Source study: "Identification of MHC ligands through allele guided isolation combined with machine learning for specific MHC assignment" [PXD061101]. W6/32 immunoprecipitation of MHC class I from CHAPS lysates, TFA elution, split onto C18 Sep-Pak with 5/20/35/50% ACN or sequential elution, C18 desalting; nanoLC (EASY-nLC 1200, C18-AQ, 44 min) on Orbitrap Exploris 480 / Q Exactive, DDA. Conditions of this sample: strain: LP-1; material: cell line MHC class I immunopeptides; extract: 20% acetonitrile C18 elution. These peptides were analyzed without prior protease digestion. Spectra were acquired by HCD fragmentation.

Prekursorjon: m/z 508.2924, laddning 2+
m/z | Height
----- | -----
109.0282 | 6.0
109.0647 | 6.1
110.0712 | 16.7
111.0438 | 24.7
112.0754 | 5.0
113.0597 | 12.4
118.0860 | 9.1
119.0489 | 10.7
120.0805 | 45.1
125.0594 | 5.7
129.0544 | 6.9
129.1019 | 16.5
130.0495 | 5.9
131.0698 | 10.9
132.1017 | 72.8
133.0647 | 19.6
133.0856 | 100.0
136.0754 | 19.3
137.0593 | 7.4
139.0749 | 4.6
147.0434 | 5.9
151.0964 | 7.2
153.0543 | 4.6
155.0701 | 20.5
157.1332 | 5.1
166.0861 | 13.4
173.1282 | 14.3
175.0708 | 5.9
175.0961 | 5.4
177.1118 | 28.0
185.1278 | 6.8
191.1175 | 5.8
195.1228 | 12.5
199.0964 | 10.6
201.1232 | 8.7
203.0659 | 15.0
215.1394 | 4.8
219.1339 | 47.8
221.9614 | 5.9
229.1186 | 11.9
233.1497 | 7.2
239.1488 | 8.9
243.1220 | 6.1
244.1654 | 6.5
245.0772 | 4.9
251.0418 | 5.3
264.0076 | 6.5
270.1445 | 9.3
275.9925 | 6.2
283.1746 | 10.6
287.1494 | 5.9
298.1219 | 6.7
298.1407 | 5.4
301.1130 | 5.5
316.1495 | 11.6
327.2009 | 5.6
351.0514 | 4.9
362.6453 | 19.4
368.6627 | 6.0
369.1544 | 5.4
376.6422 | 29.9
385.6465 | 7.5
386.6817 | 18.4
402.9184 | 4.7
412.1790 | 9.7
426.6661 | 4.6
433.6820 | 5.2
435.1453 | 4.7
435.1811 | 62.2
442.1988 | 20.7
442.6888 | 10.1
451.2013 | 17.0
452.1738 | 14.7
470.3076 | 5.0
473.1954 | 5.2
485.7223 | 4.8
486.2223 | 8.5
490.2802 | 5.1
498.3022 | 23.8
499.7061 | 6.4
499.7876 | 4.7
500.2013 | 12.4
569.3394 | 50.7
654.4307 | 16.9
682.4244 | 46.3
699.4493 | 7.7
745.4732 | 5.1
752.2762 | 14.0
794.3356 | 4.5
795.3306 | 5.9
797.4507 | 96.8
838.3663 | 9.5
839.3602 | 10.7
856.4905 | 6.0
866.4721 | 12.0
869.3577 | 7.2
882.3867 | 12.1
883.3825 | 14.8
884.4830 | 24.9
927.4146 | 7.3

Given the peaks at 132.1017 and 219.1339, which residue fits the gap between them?
Subtraction gives 87.0322, which matches the residue mass of serine (S) (87.0320).

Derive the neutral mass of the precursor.
By the relation M = (m/z − 1.00728) × 2, M is 1014.570 Da.

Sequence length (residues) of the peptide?
Residues: 9.

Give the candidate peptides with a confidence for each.
KTPKNLDSL - 95%

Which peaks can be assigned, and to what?
132.1017 -> y1+; 219.1339 -> y2+; 327.2009 -> b3+; 569.3394 -> b5+; 682.4244 -> b6+; 797.4507 -> b7+; 884.4830 -> b8+; 201.1232 -> y2-H2O+; 316.1495 -> y3-H2O+; 866.4721 -> b8-H2O+; 654.4307 -> a6+; 856.4905 -> a8+

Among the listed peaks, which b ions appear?
b3, b5, b6, b7 and b8.

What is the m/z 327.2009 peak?
At m/z 327.2009: b3+, corresponding to the first 3 residues (KTP), charge 1+.

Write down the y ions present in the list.
y1 and y2.

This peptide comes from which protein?
Beta/gamma crystallin domain-containing protein 1 (CRYBG1, Q9Y4K1), residues 653 to 661.